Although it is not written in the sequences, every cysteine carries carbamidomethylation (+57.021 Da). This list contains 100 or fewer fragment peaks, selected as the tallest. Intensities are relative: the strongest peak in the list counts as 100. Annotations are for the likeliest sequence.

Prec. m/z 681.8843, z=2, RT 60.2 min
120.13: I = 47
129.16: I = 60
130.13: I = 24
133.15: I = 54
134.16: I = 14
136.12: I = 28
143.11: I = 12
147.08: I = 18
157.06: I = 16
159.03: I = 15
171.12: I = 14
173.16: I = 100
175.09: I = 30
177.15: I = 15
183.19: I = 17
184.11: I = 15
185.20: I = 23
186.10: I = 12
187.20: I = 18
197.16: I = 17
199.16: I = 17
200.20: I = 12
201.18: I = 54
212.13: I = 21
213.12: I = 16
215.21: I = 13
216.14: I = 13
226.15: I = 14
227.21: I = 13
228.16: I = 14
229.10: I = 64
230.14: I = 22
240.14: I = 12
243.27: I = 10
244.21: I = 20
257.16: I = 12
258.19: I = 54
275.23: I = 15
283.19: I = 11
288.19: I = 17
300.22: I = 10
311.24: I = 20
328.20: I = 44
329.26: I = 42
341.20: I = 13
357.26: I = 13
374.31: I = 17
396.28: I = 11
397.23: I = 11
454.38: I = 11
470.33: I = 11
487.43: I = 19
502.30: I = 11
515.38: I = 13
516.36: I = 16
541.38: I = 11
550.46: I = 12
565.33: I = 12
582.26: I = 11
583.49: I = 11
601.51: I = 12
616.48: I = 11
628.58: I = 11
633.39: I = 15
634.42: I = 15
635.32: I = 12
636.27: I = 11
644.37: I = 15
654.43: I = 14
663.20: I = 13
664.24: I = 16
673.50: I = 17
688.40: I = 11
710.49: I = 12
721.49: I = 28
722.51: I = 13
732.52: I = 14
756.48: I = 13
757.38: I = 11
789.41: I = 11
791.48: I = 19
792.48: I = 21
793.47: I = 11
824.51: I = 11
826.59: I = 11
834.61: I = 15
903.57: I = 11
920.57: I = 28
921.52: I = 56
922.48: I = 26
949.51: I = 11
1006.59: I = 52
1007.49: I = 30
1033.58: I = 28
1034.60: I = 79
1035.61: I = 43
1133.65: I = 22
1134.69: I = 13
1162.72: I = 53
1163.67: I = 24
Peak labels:
mz,ion
147.08,y1
275.23,y2
374.31,y3
487.43,y4
634.42,y5
721.49,y6
834.61,y7
949.51,y8
1006.59,y9
1162.72,y11
201.18,b2
258.19,b3
357.26,b4
129.16,y1-H2O
470.33,y4-NH3
616.48,y5-H2O
183.19,b2-H2O
240.14,b3-H2O
396.28,b5-H2O
173.16,a2
120.13,immonium F
722.51,y6 isotope
1007.49,y9 isotope
1163.67,y11 isotope
Possible sequences:
1) TVGVGDISFLVQK [99%]
Modifications: none
Chemical formula: C62H103N15O19
Calculated monoisotopic mass: 1361.7555 Da
Explained intensity: 33%
Backbone bonds with an ion: 11 of 12
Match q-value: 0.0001
Residues whose order the peaks leave open: T1-V2

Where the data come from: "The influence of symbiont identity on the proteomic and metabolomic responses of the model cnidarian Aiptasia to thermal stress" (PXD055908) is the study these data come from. Sample source (organism): Exaiptasia diaphana. The study asks how the identity of the dinoflagellate symbiont (native Breviolum minutum versus non-native Symbiodinium microadriaticum or Durusdinium trenchii) shapes the host proteome and metabolome response of the anemone Aiptasia to heat stress. Inoculated anemones were kept at control temperature or ramped to 32 °C, with 5 replicate jars per symbiont and temperature, and the host fraction was analysed. Sample conditions: material: host tissue fraction (symbionts removed). The protein sample was treated with trypsin for digestion. The spectra come from Orbitrap Fusion Lumos, and fragmentation was by HCD. Fragment masses are of low resolution, good to about 0.5 m/z.